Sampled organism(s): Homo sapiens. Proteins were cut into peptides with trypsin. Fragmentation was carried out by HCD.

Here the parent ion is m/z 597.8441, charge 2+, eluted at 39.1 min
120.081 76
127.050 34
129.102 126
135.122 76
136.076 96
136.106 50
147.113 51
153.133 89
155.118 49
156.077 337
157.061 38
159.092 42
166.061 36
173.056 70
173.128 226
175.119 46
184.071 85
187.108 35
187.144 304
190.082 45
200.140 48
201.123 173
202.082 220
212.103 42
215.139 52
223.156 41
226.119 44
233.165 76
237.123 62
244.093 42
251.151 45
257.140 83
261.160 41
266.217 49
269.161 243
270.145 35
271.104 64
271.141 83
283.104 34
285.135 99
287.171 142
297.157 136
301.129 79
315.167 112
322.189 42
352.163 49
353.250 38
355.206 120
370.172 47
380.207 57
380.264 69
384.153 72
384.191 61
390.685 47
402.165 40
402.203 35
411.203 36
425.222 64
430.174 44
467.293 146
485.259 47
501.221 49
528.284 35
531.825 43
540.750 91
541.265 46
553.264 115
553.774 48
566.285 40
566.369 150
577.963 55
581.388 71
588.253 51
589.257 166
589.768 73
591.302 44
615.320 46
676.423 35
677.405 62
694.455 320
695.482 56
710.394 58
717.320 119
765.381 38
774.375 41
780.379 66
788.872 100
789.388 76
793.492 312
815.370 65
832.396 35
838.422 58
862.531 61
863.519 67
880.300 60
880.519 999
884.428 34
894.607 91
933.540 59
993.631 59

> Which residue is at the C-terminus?
Lysine, symbol K.

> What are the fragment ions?
153.133 (y1 +K[Label:13C(6)]), 266.217 (y2 +I), 353.250 (y3 +S), 467.293 (y4 +N), 566.369 (y5 +V), 793.492 (y7 +VQ), 880.519 (y8 +S), 202.082 (b3 +GGS), 315.167 (b4 +I), 402.203 (b5 +S), 135.122 (y1-18), 136.106 (y1-17), 677.405 (y6-17), 531.825 (y10-18(2+)), 184.071 (b3-18), 297.157 (b4-18), 384.191 (b5-18), 710.394 (b8-18), 287.171 (a4)

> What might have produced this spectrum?
GGSISVQVNSIK[Label:13C(6)]
Posterior probability: 99%

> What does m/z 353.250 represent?
Assignment for m/z 353.250: y3, i.e. the last 3 residues (SIK), charge 1+.